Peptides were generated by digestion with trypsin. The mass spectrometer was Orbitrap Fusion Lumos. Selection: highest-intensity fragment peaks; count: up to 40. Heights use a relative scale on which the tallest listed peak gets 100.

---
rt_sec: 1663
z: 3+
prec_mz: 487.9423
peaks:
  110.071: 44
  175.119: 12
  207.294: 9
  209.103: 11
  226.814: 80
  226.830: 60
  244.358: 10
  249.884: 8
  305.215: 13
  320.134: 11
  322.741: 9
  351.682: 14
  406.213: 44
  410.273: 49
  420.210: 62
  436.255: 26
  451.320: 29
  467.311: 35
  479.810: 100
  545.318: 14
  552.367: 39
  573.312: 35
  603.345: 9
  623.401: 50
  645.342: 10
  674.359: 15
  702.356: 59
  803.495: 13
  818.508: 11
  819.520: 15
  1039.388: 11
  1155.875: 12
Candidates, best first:
1. [+304.2071]-MHEHATK[+304.2071], probability 99%
Modifications: a TMTpro tag on the N-terminus and a TMTpro tag on K7; Molecular formula: C51[13C]14H106N14[15N]4O17S; Calculated mass: 1460.8055 Da; Share of listed intensity explained: 45%; Cleavages seen: 6 of 6; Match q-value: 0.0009; Observed mass: 1460.805 Da; Residues the ladder does not order: none
Annotation: b4++ = 420.210, b3 = 702.356, y3 = 623.401, Imm-H = 110.071, y2 = 552.367, b2 = 573.312, y1 = 451.320, b1 = 436.255, a3 = 674.359, a2 = 545.318, b3++ = 351.682, whole tag = 305.215, int HA = 209.103